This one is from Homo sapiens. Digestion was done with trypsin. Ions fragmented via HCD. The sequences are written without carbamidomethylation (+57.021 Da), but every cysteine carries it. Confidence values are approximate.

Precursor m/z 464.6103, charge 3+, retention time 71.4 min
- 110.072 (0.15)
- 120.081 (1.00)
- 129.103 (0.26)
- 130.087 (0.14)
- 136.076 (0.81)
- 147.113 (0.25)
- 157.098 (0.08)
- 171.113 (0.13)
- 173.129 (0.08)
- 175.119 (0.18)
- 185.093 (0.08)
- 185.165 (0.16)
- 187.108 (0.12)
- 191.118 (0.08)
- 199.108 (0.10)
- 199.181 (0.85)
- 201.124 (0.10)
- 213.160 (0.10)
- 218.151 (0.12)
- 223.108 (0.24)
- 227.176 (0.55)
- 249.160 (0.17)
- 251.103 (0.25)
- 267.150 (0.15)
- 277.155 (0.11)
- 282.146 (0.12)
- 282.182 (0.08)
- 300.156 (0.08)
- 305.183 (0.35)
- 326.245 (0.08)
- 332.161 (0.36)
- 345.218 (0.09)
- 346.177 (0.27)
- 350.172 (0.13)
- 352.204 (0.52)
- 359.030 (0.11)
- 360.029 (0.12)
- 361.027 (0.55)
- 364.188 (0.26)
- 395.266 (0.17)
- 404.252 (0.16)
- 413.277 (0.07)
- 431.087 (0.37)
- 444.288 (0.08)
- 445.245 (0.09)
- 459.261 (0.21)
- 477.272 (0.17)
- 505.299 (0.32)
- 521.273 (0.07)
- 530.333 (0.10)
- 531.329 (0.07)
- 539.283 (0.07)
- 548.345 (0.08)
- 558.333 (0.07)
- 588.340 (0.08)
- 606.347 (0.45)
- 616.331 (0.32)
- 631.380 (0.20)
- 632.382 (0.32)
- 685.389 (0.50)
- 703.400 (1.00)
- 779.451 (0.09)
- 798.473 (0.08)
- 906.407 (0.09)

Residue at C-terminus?
It is lysine (K).

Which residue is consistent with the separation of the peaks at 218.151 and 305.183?
Delta = 87.032; match: serine (S) (residue mass 87.032).

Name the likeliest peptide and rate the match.
1. LLVSYLPTTVSAK [secure, 99%]

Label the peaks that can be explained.
703.40 is y7, 199.18 is a2, 136.08 is Y immonium, 227.18 is b2, 352.20 is y7^2, 685.39 is y7-H2O, 606.35 is y6, 332.16 is internal VSY-H2O, 305.18 is y3, 505.30 is y5, 346.18 is internal SYL-H2O, 364.19 is internal SYL, 129.10 is y1-H2O, 251.10 is internal SY, 147.11 is y1, 223.11 is internal SY-CO, 249.16 is internal YL-CO, 395.27 is b4-H2O, 404.25 is y4, 185.17 is internal LV-CO, 130.09 is y1-NH3, 171.11 is internal PT-CO, 350.17 is internal VSY, 282.15 is internal PTT-H2O, 187.11 is internal VS, 218.15 is y2, 277.16 is internal YL, 213.16 is internal LV, 201.12 is y2-NH3, 199.11 is internal PT, 588.34 is y6-H2O, 326.25 is b3, 300.16 is internal PTT, 798.47 is y8-H2O, 413.28 is b4, 558.33 is b5-H2O